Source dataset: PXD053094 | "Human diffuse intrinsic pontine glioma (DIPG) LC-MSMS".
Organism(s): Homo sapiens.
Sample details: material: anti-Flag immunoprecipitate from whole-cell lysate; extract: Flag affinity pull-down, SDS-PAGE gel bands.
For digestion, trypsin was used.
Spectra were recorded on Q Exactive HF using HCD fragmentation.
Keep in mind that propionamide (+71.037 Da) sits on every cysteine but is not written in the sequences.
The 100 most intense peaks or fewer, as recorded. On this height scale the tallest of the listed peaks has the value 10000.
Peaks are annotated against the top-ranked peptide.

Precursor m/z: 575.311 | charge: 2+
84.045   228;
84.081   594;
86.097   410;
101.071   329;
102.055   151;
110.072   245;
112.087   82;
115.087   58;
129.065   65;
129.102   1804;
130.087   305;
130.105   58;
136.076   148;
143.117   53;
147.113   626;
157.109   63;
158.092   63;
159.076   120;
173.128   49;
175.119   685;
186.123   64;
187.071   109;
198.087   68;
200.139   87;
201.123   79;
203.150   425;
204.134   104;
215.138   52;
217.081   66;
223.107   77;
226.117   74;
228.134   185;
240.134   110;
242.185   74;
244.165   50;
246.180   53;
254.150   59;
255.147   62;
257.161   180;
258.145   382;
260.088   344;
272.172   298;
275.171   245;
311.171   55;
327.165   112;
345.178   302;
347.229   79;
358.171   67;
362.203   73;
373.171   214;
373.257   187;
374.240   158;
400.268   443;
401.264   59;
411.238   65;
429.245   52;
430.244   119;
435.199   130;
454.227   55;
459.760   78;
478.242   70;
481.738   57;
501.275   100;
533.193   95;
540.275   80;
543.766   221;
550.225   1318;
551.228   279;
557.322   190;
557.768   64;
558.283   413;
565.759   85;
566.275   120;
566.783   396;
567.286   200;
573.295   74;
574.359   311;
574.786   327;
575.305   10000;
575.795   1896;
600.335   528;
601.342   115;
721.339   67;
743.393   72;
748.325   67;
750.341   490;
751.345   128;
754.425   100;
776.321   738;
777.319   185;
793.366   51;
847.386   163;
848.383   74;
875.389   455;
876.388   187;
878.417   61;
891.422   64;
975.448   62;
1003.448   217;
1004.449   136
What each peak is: 175.12 y1+, 272.17 y2+, 400.27 y3+, 750.34 b6+, 157.11 y1-H2O+, 158.09 y1-NH3+, 255.15 y2-NH3+, 223.11 a2+, 566.78 precursor-NH3++, 575.31 precursor++, 84.08 K-NH3 immonium, 86.10 L/I immonium, 112.09 R-NH3 immonium, 136.08 Y immonium, 567.29 precursor-NH3++ isotope, 751.35 b6+ isotope
Ranked matches:
  SYRDLDKPR - probable
Molecular formula: C49H80N16O16
Calculated mass: 1148.5938 Da
Bond coverage: 3 of 8
Protein's organism: Homo sapiens
Precursor neutral mass: 1148.607 Da
Order not fixed by the main ion series: S1-D6